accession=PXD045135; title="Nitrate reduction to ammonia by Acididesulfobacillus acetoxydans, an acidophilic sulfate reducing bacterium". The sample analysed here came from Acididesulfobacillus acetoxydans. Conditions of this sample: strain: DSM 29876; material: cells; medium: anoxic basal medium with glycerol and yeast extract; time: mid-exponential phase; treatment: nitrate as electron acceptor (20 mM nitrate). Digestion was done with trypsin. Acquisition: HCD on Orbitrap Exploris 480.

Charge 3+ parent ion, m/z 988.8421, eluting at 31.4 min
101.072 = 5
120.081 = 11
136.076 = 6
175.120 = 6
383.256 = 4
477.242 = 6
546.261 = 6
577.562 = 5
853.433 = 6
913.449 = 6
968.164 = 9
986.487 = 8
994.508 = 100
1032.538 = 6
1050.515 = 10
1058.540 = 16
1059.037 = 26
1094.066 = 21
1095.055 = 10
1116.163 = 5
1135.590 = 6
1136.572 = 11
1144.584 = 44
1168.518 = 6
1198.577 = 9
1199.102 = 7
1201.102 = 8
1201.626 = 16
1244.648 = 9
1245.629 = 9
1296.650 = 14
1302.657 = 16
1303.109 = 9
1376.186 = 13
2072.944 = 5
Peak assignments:
- 175.120: y1
- 853.433: y16^2+
- 994.508: y19^2+
- 1058.540: y20^2+
- 1094.066: y21^2+
- 1144.584: y22^2+
- 1201.102: y23^2+
- 1244.648: y24^2+
- 477.242: b4
- 1135.590: y22-H2O^2+
- 546.261: b5-H2O
- 101.072: imm Q
- 120.081: imm F
- 1059.037: y20^2+ 13C
Matches: {"LTFDSITAQPGQAISSPIFSGNTEGNRR": 0.90}
PTMs: none
Chemical formula: C127H202N38O44
Error: +10.4 ppm
Explained intensity: 59%
Protein match: nitrate reductase (quinone) (DEACI_1355, A0A8S0WF62)
Position in protein: 987-1014
Taxon: Acididesulfobacillus acetoxydans
Neutral mass: 2963.504 Da
Stretches of unproven order: L1-D4, P10-Q12, A13-R27